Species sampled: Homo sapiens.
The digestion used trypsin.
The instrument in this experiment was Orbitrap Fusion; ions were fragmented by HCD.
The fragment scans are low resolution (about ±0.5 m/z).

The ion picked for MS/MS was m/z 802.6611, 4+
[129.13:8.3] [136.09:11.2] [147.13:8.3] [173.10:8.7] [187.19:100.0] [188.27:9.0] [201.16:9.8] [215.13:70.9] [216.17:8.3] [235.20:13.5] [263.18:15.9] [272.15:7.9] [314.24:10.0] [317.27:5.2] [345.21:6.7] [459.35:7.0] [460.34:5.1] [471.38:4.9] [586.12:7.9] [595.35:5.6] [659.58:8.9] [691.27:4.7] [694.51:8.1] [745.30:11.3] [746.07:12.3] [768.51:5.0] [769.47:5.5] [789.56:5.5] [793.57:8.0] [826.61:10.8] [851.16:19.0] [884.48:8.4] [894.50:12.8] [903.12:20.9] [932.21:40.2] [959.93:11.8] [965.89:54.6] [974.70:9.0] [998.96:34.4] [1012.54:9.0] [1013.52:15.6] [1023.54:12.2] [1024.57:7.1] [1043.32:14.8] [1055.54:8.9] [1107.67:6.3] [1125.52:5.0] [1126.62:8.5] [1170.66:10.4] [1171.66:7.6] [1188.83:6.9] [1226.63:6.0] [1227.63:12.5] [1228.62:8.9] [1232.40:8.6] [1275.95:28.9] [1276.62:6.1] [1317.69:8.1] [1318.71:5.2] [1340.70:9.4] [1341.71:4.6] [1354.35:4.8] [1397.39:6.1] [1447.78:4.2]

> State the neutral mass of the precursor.
3206.615 Da. Working: subtract the proton mass 1.00728 from the m/z, then multiply by 4.

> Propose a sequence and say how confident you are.
TLVTSGVSSYQHTSVTLEFFETVVRYEK
Estimated probability: 99%

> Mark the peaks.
{"y1-H2O": 129.13, "immonium Y": 136.09, "y1": 147.13, "a2": 187.19, "b2": 215.13, "b3": 314.24, "y4": 595.35, "y10^2": 659.58, "y5": 694.51, "b8": 745.30, "y6": 793.57, "y7": 894.50, "y23^3": 903.12, "y24^3": 932.21, "y16^2": 974.70, "y26^3": 998.96, "y8": 1023.54, "y8 M+1": 1024.57, "y17^2": 1043.32, "y9": 1170.66, "y9 M+1": 1171.66, "y19^2": 1188.83, "y20^2": 1232.40, "y21^2": 1275.95, "y10": 1317.69, "y10 M+1": 1318.71, "y24^2": 1397.39, "y25^2": 1447.78}

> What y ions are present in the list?
y1, y4, y5, y6, y7, y8, y9, y10, y16, y17, y19, y20, y21, y23, y24, y25 and y26.

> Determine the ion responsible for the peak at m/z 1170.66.
m/z 1170.66 represents y9, namely the last 9 residues (FETVVRYEK), charge 1+.